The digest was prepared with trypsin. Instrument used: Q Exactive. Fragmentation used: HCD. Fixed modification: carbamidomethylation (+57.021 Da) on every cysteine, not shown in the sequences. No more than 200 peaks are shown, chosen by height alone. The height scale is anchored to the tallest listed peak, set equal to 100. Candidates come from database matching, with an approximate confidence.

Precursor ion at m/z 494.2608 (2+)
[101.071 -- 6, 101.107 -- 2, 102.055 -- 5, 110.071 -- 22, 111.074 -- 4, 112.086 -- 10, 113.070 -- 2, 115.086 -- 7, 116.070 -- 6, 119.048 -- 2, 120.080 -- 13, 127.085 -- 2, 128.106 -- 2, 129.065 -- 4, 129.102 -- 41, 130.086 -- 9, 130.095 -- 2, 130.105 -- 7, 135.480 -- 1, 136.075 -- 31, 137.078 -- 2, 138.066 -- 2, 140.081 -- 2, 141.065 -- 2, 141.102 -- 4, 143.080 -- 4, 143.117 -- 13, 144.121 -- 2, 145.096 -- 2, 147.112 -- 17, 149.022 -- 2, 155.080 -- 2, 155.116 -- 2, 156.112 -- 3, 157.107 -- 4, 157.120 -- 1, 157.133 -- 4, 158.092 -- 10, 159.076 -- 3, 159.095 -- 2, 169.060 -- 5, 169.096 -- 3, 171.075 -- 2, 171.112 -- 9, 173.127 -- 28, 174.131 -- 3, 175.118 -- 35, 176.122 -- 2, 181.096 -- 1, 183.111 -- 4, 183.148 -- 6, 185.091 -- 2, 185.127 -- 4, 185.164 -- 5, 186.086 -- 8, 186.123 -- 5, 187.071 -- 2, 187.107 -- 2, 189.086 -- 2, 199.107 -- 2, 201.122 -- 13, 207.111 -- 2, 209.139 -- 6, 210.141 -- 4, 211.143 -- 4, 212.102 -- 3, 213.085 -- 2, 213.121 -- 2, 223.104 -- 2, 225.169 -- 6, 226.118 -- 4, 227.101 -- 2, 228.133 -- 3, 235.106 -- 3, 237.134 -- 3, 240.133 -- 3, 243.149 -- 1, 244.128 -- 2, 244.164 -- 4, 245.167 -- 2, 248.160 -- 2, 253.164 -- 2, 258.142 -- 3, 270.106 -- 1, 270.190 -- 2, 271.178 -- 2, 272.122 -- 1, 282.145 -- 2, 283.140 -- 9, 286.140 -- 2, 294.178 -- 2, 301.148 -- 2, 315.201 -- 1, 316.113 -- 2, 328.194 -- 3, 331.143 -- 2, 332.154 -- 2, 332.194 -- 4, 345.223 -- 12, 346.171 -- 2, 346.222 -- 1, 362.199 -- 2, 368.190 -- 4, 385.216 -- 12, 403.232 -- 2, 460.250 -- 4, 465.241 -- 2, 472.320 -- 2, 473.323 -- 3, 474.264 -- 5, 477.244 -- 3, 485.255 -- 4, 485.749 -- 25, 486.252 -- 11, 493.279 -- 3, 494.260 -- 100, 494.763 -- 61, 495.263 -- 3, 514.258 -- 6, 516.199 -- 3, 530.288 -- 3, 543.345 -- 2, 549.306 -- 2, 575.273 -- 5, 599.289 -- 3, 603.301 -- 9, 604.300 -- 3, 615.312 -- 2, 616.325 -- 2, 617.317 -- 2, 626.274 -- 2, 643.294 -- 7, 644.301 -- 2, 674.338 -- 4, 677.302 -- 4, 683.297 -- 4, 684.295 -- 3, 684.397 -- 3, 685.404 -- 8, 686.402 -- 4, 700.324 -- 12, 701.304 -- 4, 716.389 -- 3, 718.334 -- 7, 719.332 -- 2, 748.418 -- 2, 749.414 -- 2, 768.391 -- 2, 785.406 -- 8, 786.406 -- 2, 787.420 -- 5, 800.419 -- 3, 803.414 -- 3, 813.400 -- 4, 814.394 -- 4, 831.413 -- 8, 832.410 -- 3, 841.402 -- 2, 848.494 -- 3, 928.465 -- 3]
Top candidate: RLDEEGLR (99%)
Modified residues: none | Chemical formula: C40H70N14O15 | Explained intensity: 44% | Cleavages seen: 7 of 7 | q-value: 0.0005 | Observed mass: 986.507 Da | Order not shown by the fragments: none
Fragment matches:
m/z 175.118: y1+
m/z 345.223: y3+
m/z 474.264: y4+
m/z 603.301: y5+
m/z 718.334: y6+
m/z 831.413: y7+
m/z 270.190: b2+
m/z 385.216: b3+
m/z 514.258: b4+
m/z 643.294: b5+
m/z 700.324: b6+
m/z 813.400: b7+
m/z 157.107: y1-H2O+
m/z 158.092: y1-NH3+
m/z 271.178: y2-NH3+
m/z 328.194: y3-NH3+
m/z 701.304: y6-NH3+
m/z 814.394: y7-NH3+
m/z 253.164: b2-NH3+
m/z 368.190: b3-NH3+
m/z 626.274: b5-NH3+
m/z 683.297: b6-NH3+
m/z 785.406: a7+
m/z 485.255: precursor-H2O++
m/z 485.749: precursor-NH3++
m/z 494.260: precursor++
m/z 316.113: int. EEG
m/z 102.055: immonium E
m/z 112.086: immonium R-NH3
m/z 159.095: y1-NH3+ isotope
m/z 176.122: y1+ isotope
m/z 486.252: precursor-NH3++ isotope
m/z 494.763: precursor++ isotope
m/z 495.263: precursor++ 2nd isotope
m/z 604.300: y5+ isotope
m/z 644.301: b5+ isotope
m/z 684.295: b6-NH3+ isotope
m/z 719.332: y6+ isotope
m/z 786.406: a7+ isotope
m/z 832.410: y7+ isotope